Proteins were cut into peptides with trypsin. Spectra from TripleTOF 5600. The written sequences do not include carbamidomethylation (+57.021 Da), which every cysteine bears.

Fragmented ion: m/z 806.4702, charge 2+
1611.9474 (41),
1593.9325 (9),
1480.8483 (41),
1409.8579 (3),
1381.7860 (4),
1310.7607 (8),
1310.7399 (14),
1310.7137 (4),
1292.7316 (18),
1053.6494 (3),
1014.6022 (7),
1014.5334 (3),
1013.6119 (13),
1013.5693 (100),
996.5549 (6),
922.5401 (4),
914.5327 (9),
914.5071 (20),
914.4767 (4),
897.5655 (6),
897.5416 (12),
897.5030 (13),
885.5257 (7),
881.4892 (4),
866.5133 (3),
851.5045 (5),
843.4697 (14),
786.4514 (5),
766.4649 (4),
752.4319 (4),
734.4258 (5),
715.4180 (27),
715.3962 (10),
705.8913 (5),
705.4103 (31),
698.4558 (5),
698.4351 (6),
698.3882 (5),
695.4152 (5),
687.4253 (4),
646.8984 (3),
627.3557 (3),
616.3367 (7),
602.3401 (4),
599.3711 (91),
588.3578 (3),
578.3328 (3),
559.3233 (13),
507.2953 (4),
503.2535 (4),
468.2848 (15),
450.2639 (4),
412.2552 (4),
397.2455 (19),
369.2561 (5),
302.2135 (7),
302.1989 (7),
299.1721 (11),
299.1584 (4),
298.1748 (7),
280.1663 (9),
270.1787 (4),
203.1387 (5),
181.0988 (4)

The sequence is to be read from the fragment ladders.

The precursor, m/z 806.4702 with charge state 2+, has neutral mass 1610.926 Da.

y ladder from the C-terminus, baseline water + proton = 19.018:
y2 203.1387: +184.1209 = a mass that would fit A + L/I
y? 599.3711: +396.2324 = an unread stretch
y? 698.4351: +99.0640 = V
y? 897.5416: +199.1065 = a mass that would fit A + Q
y? 1053.6494: +156.1078 = a mass that would fit R, or G + V
MH+ - last y ion: 558.28 = an unread stretch

Beginning at a proton (1.007), read the b ions from the N-terminus:
b? 299.1721: +298.1648 = an unread stretch
b? 412.2552: +113.0831 = L/I
b? 559.3233: +147.0681 = F
b? 616.3367: +57.0134 = G
b? 715.4180: +99.0813 = V
b? 843.4697: +128.0517 = Q
b? 914.5071: +71.0374 = A
b? 1013.5693: +99.0622 = V
b? 1310.7399: +297.1706 = an unread stretch
b? 1480.8483: +170.1084 = a mass that would fit A + V, or G + L/I
From the end of the b ladder to the whole peptide (MH+, less water): 113.07 = L/I

Joining the ladders at b 1310.7399 and y 203.1387: 99.06 = V
Joining the ladders at b 1480.8483 and y 203.1387: 71.05 = A

Partial sequence: [298.1648]LFGVQAV[297.1706]VAL. Mass does not tell L from I, so L stands for either.

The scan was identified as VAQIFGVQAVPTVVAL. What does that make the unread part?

298.1648 = VAQ (calculated 298.164)
297.1706 = PTV (calculated 297.169)
The peptide's calculated mass is 1610.940 Da.

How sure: 0.90
Assigned peaks: 203.1387: y2, 270.1787: internal VVA, 280.1663: internal VPT-H2O, 298.1748: internal VPT, 299.1721: b3, 397.2455: internal VPTV, 412.2552: b4, 559.3233: b5, 599.3711: y6, 616.3367: b6, 698.3882: b7-NH3, 698.4351: y7, 715.4180: b7, 843.4697: b8, 897.5416: y9, 914.5071: b9, 996.5549: b10-NH3, 1013.5693: b10, 1053.6494: y11, 1292.7316: b13-H2O, 1310.7399: b13, 1480.8483: b15, 1611.9474: precursor